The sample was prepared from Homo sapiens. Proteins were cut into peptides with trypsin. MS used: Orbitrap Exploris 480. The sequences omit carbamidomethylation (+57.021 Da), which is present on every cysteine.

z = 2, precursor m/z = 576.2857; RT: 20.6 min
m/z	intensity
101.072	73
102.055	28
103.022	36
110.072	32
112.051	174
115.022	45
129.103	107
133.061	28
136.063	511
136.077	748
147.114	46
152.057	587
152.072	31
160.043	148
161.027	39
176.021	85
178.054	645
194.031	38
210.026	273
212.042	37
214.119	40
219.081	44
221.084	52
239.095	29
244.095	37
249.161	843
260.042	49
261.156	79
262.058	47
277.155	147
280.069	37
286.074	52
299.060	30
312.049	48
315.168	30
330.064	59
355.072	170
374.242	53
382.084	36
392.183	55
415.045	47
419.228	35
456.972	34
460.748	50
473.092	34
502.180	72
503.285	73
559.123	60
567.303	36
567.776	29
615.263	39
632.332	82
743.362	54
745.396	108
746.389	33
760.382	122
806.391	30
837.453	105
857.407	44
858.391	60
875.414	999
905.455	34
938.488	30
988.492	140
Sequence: YIDQEELNK - almost certain, 99%
Matched intensity: 49%
Cleavages seen: 8 of 8
Measured neutral mass: 1150.557 Da
Order taken from the database: none
Matched peaks:
101.072	73	immonium Q
102.055	28	immonium E
103.022	36	unknown
110.072	32	unknown
112.051	174	unknown
115.022	45	unknown
129.103	107	y1-18
133.061	28	unknown
136.063	511	unknown
136.077	748	immonium Y
147.114	46	y1
152.057	587	unknown
152.072	31	unknown
160.043	148	unknown
161.027	39	unknown
176.021	85	unknown
178.054	645	unknown
194.031	38	unknown
210.026	273	unknown
212.042	37	unknown
214.119	40	unknown
219.081	44	unknown
221.084	52	unknown
239.095	29	unknown
244.095	37	internal DQ
249.161	843	a2
260.042	49	unknown
261.156	79	y2
262.058	47	unknown
277.155	147	b2
280.069	37	unknown
286.074	52	unknown
299.060	30	unknown
312.049	48	unknown
315.168	30	unknown
330.064	59	unknown
355.072	170	unknown
374.242	53	y3
382.084	36	unknown
392.183	55	b3
415.045	47	unknown
419.228	35	unknown
456.972	34	unknown
460.748	50	unknown
473.092	34	unknown
502.180	72	internal DQEE
503.285	73	y4
559.123	60	unknown
567.303	36	unknown
567.776	29	p-17^2
615.263	39	unknown
632.332	82	y5
743.362	54	y6-17
745.396	108	unknown
746.389	33	unknown
760.382	122	y6
806.391	30	unknown
837.453	105	unknown
857.407	44	y7-18
858.391	60	y7-17
875.414	999	y7
905.455	34	unknown
938.488	30	unknown
988.492	140	y8